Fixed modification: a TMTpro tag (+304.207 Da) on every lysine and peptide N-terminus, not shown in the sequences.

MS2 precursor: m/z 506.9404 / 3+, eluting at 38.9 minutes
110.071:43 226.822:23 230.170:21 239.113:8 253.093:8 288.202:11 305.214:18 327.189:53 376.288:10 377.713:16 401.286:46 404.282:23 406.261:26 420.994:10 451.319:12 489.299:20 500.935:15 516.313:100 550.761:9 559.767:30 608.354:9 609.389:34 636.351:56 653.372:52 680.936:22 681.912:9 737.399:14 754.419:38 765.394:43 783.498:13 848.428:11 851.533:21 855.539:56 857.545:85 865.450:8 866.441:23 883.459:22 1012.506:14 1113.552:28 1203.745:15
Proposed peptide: TTEETHDIIR (0.99)
Formula: C58[13C]7H108N16[15N]2O23 | Precursor mass error: -1.1 ppm | Bonds covered: 8 of 9 | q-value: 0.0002 | Source protein: tRNA uridine 5-carboxymethylaminomethyl modification enzyme MnmG (mnmG, Q6MGL6) | Residues: 246-255 | Taxon: Bdellovibrio bacteriovorus | Neutral mass: 1517.799 Da | Order taken from the database: I9-R10
Peak assignments:
ion	m/z
y_4+	516.313
b_3+	636.351
y_5++	327.189
y_5+	653.372
y_3+	401.286
b_4+	765.394
Imm-H	110.071
y_6+	754.419
b_7++	559.767
y_9+	1113.552
b_1+	406.261
b_5+	866.441
y_7+	883.459
b_2-H2O+	489.299
cleaved tag	305.214
y_6++	377.713
precursor-H2O+++	500.935
y_8+	1012.506
y_6-NH3+	737.399
b_5-H2O+	848.428
y_2+	288.202
b_7-H2O++	550.761
a_3+	608.354
TH internal	239.113
HD internal	253.093
y_7-H2O+	865.450

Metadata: The sample is from Bdellovibrio bacteriovorus HD100. Sample conditions: strain: HD100 and K-12 MG1655; material: cell pellet; genotype: wild type; medium: Ca/HEPES buffer. The protein sample was treated with trypsin for digestion. Instrument of acquisition: Orbitrap Fusion Lumos.